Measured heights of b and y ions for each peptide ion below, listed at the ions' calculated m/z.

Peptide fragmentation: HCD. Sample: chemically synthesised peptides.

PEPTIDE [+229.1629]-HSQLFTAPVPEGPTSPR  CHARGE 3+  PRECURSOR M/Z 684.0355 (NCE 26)
- 272.172, int 3 = y2
- 291.664, int 24 = b3 2+
- 348.206, int 48 = b4 2+
- 359.204, int 1 = y3
- 367.229, int 4 = b1
- 420.714, int 99 = y8 2+
- 421.740, int 23 = b5 2+
- 454.261, int 6 = b2
- 470.248, int 1 = y9 2+
- 472.264, int 27 = b6 2+
- 507.782, int 27 = b7 2+
- 518.775, int 11 = y10 2+
- 554.293, int 4 = y11 2+
- 556.309, int 15 = b8 2+
- 557.304, int 8 = y5
- 582.320, int 17 = b3
- 605.843, int 3 = b9 2+
- 614.326, int 30 = y6
- 695.404, int 21 = b4
- 743.368, int 7 = y7
- 840.421, int 100 = y8
- 842.439, int 15 = y16 2+
- 939.489, int 6 = y9
- 943.520, int 10 = b6
- 1014.557, int 27 = b7
- 1036.542, int 68 = y10
- 1107.579, int 6 = y11
- 1208.627, int 6 = y12
- 1210.678, int 11 = b9

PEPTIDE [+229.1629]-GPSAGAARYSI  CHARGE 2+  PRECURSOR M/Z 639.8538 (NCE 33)
- 132.102, int 6 = y1
- 219.134, int 31 = y2
- 287.192, int 65 = b1
- 382.197, int 14 = y3
- 449.259, int 100 = b8 2+
- 471.276, int 13 = b3
- 496.762, int 8 = y10 2+
- 530.790, int 31 = b9 2+
- 542.314, int 35 = b4
- 574.307, int 44 = b10 2+
- 599.335, int 28 = b5
- 609.336, int 11 = y5
- 670.372, int 47 = b6
- 737.394, int 16 = y7
- 741.409, int 27 = b7
- 808.431, int 11 = y8
- 895.463, int 8 = y9
- 992.516, int 41 = y10

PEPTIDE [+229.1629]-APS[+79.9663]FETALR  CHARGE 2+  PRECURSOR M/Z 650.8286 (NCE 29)
- 175.119, int 42 = y1
- 288.203, int 5 = y2
- 301.207, int 100 = b1
- 359.240, int 8 = y3
- 460.288, int 27 = y4
- 500.729, int 4 = y8 2+
- 565.258, int 2 = b3
- 589.330, int 7 = y5
- 736.399, int 23 = y6
- 841.369, int 7 = b5
- 1000.450, int 7 = y8

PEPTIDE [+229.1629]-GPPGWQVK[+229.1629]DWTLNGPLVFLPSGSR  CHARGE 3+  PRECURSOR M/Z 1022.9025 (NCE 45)
- 175.119, int 28 = y1
- 252.132, int 7 = y5 2+
- 262.151, int 3 = y2
- 287.192, int 53 = b1
- 319.172, int 5 = y3
- 382.208, int 2 = y7 2+
- 384.244, int 15 = b2
- 406.204, int 3 = y4
- 503.257, int 44 = y5
- 538.319, int 23 = b4
- 616.341, int 12 = y6
- 654.895, int 5 = b8 2+
- 712.409, int 32 = b9 2+
- 724.398, int 18 = b5
- 763.410, int 21 = y7
- 805.448, int 6 = b10 2+
- 852.457, int 24 = b6
- 855.972, int 8 = b11 2+
- 862.478, int 10 = y8
- 912.514, int 4 = b12 2+
- 951.525, int 8 = b7
- 969.536, int 5 = b13 2+
- 975.562, int 4 = y9
- 1072.615, int 10 = y10
- 1129.636, int 100 = y11
- 1243.679, int 5 = y12
- 1457.811, int 3 = y14
- 1643.890, int 4 = y15